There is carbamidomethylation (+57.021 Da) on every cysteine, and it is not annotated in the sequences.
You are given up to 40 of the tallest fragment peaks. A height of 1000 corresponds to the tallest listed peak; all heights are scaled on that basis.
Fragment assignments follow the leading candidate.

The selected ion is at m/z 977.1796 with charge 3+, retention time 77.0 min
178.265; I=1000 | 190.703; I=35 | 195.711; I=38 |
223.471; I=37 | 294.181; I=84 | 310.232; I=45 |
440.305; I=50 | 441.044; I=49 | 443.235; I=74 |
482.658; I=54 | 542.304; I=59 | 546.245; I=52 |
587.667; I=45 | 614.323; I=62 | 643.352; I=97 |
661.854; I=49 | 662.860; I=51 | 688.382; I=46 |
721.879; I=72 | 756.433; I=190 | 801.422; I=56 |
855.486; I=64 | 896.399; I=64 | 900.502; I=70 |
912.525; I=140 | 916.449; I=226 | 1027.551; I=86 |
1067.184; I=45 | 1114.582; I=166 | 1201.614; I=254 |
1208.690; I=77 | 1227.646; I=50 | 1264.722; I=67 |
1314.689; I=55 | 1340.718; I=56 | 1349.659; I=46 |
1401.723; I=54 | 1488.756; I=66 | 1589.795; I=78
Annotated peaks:
443.235 y4+
542.304 y5+
614.323 b11++
643.352 y6+
661.854 b12-H2O++
756.433 y7+
801.422 b7+
912.525 y9+
916.449 b8+
1027.551 y10+
1114.582 y11+
1201.614 y12+
1227.646 b11+
1314.689 y13+
1340.718 b12+
1401.723 y14+
1488.756 y15+
1589.795 y16+
Interpretation: YRVPADVDPLTITSSLSSDGVLTVNGPR
Confidence: 0.99
Other candidates: -
Precursor error: -0.8 ppm; Backbone bonds with an ion: 15 of 27; Protein match: Alpha-crystallin B chain (CRYAB, A0A2I3N502); Neutral mass: 2928.517 Da; Stretches of unproven order: Y1-V7, P9-T11, G20-V21, N25-R28

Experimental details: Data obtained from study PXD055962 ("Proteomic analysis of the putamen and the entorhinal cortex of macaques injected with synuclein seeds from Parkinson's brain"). The digesting enzyme was trypsin. Spectra were acquired by HCD fragmentation; the instrument was Orbitrap Fusion Lumos.